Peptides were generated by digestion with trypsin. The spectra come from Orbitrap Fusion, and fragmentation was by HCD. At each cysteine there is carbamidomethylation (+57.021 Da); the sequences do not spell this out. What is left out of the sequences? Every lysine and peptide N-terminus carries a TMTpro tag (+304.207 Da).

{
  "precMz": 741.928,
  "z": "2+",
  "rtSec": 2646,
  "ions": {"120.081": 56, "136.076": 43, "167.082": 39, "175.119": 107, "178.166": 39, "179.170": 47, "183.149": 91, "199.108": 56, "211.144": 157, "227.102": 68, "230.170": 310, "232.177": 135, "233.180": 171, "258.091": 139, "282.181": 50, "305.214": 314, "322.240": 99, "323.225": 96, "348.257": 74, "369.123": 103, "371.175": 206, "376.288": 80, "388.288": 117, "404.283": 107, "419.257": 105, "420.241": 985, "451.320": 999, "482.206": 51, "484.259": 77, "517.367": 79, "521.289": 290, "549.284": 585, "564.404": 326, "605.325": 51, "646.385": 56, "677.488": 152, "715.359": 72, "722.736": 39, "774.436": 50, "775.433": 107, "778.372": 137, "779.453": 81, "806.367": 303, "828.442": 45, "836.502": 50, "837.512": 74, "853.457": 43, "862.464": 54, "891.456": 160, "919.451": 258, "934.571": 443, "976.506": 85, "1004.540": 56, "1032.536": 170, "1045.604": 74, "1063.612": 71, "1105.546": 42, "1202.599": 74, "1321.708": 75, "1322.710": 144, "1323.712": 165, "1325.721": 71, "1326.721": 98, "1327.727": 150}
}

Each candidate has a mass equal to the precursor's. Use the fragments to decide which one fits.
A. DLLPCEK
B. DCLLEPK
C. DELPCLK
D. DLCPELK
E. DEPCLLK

Best fit: E

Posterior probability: 99%
Fragment annotation: y1 = 451.320, b1 = 420.241, b2 = 549.284, y5 = 934.571, y2 = 564.404, tag ion = 305.214, b4 = 806.367, a2 = 521.289, b5 = 919.451, int. PCL = 371.175, b6 = 1032.536, a5 = 891.456, y3 = 677.488, int. PC = 258.091, a4 = 778.372, int. PCLL = 484.259, y4 = 837.512, y6-H2O = 1045.604, y6 = 1063.612, int. EP = 227.102, a6 = 1004.540, int. EP-CO = 199.108